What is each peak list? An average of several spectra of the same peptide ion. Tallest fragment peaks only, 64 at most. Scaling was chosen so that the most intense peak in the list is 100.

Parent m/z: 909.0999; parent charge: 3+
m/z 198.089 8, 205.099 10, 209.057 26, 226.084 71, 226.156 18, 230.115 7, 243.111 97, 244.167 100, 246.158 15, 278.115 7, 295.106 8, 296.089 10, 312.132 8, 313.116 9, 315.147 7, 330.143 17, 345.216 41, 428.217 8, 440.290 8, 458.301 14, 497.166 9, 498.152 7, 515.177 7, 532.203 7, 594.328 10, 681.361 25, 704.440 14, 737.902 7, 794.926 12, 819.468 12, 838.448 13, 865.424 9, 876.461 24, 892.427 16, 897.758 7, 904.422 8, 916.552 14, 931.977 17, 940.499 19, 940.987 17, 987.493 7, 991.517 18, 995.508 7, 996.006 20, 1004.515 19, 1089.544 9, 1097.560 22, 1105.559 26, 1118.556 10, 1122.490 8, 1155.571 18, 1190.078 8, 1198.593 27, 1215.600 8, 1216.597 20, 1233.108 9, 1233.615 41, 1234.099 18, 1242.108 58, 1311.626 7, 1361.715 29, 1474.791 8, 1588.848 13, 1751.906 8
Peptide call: NQSSDWQQYNIKQNGDDFVLTPK
Match probability: 0.99
Modifications: none | Formula: C119H177N33O41 | Theoretical neutral mass: 2724.2780 Da | Share of listed intensity explained: 78% | Protein match: Outer-membrane lipoprotein carrier protein (lolA, P61316) | Protein positions: 117-139
Assigned peaks:
m/z 226.084: b2-17
m/z 226.156: y2-18
m/z 243.111: b2
m/z 244.167: y2
m/z 278.115: int YN
m/z 312.132: b3-18
m/z 313.116: b3-17
m/z 315.147: int WQ
m/z 330.143: b3
m/z 345.216: y3
m/z 440.290: y4-18
m/z 458.301: y4
m/z 515.177: b5-17
m/z 532.203: b5
m/z 681.361: y12^2
m/z 704.440: y6
m/z 737.902: y13^2
m/z 794.926: y14^2
m/z 819.468: y7
m/z 876.461: y15^2
m/z 931.977: y16-17^2
m/z 940.499: y16^2
m/z 940.987: y16^2+i
m/z 991.517: y9
m/z 995.508: y17-18^2
m/z 996.006: y17-17^2
m/z 1004.515: y17^2
m/z 1097.560: y18^2
m/z 1105.559: y10
m/z 1190.078: y20-17^2
m/z 1198.593: y20^2
m/z 1215.600: y11-18
m/z 1216.597: y11-17
m/z 1233.108: y21-18^2
m/z 1233.615: y11
m/z 1242.108: y21^2
m/z 1361.715: y12
m/z 1474.791: y13
m/z 1588.848: y14
m/z 1751.906: y15

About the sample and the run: The sample is from Escherichia coli. Fragmentation technique: HCD.